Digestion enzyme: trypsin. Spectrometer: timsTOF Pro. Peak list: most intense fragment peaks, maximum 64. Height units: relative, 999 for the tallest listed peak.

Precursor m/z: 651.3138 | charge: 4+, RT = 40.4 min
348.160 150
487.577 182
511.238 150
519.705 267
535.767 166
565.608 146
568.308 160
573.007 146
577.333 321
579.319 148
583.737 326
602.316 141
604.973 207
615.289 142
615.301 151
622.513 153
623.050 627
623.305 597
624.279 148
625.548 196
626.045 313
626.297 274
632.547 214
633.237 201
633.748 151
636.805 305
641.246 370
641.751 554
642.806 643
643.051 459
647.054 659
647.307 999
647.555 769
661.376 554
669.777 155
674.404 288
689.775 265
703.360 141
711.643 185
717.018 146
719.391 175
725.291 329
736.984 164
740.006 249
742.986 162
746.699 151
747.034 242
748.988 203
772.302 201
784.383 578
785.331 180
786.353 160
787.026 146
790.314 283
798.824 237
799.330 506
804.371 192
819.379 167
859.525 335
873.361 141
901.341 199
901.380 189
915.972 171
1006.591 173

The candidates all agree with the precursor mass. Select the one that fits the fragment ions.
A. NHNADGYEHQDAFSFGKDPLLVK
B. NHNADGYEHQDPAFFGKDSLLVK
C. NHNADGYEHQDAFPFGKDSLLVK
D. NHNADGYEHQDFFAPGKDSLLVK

B, sequence NHNADGYEHQDPAFFGKDSLLVK. Matched b and y ions: 10 for A, 17 for B, 14 for C and 12 for D.

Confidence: confident
What each peak is: precursor-NH3⁴⁺+i = 647.307 | precursor-NH3⁴⁺+2i = 647.555 | precursor-NH3⁴⁺ = 647.054 | y21³⁺ = 784.383 | b11²⁺+i = 641.751 | y12²⁺ = 661.376 | b11²⁺ = 641.246 | y8 = 859.525 | b13²⁺ = 725.291 | b10²⁺ = 583.737 | y10²⁺ = 577.333 | y6 = 674.404 | b14-NH3²⁺ = 790.314 | b9²⁺ = 519.705 | b12²⁺ = 689.775 | b14²⁺ = 798.824 | b7 = 772.302 | b8 = 901.341 | y9 = 1006.591 | y16²⁺ = 915.972 | b22³⁺ = 819.379 | b21³⁺ = 786.353